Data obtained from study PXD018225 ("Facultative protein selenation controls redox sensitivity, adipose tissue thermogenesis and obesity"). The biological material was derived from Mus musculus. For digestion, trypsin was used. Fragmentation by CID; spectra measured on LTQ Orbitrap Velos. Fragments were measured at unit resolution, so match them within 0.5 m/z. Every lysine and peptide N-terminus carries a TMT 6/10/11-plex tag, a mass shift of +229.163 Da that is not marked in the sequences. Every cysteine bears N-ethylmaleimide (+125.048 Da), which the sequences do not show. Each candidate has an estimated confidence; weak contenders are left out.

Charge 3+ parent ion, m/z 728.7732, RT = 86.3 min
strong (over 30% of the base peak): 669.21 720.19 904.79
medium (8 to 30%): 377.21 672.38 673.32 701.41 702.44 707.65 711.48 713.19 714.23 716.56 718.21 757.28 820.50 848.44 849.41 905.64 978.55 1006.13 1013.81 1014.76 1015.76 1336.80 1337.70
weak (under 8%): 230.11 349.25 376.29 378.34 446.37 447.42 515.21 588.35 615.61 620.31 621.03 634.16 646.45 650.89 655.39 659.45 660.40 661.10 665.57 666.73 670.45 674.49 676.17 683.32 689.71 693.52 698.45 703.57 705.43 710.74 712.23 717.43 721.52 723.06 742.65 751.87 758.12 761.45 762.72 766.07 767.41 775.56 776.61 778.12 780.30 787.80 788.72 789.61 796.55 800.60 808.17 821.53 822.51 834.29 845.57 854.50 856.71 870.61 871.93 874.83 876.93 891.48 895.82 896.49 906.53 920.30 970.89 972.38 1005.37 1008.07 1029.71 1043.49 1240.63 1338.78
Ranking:
1. FPNLFPPLKPETVAR: 0.99
Molecular formula: C99[13C]8H168N22[15N]2O24
Matched intensity: 37%
Backbone bonds with an ion: 6 of 14
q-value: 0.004
Protein's organism: Mus musculus
Stretches of unproven order: P2-N3, P6-L8, P10-R15
Explained peaks: 672.38 (y6); 1029.71 (y7); 1336.80 (y10); 669.21 (y10²⁺); 904.79 (y14²⁺); 377.21 (b1); 588.35 (b3); 701.41 (b4); 848.44 (b5); 757.28 (b9²⁺); 349.25 (a1); 820.50 (a5); 378.34 (b1+i); 702.44 (b4+i); 1337.70 (y10+i)